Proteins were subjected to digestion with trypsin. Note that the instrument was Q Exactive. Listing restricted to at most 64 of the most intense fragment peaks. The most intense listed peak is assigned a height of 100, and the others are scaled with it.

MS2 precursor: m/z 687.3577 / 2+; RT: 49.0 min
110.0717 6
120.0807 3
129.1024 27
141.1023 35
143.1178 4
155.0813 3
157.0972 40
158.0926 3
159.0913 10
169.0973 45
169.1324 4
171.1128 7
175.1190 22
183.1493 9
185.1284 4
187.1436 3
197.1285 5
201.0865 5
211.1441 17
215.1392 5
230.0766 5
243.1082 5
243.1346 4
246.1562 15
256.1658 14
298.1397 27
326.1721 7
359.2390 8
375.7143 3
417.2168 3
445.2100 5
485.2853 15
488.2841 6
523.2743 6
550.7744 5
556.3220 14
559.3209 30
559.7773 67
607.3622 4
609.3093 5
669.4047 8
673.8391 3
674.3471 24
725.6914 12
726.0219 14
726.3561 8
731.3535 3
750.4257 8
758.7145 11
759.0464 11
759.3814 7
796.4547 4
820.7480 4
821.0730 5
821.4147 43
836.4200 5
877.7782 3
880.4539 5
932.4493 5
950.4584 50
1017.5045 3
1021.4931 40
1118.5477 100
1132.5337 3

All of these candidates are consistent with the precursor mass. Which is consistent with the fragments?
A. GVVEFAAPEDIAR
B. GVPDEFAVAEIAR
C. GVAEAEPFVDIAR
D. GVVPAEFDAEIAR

Candidate D. Looking at matched b and y ions, we get 9 for A, 7 for B, 5 for C and 14 for D.

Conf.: confident
Ions assigned: y1 175.1190 | y2 246.1562 | y3 359.2390 | y4 488.2841 | y5 559.3209 | y6 674.3471 | y7 821.4147 | y8 950.4584 | y9 1021.4931 | y10 1118.5477 | y10²⁺ 559.7773 | y11²⁺ 609.3093 | b2 157.0972 | b3 256.1658 | y1-NH3 158.0926 | y8-H2O 932.4493 | y10-H2O²⁺ 550.7744 | a2 129.1024 | int(PA-CO) 141.1023 | int(PA) 169.0973 | int(VP-CO) 169.1324 | int(IA) 185.1284 | int(VP) 197.1285 | int(AE) 201.0865 | int(EI-CO) 215.1392 | int(EI) 243.1346 | int(PAE) 298.1397 | int(PAEF) 445.2100 | immonium F 120.0807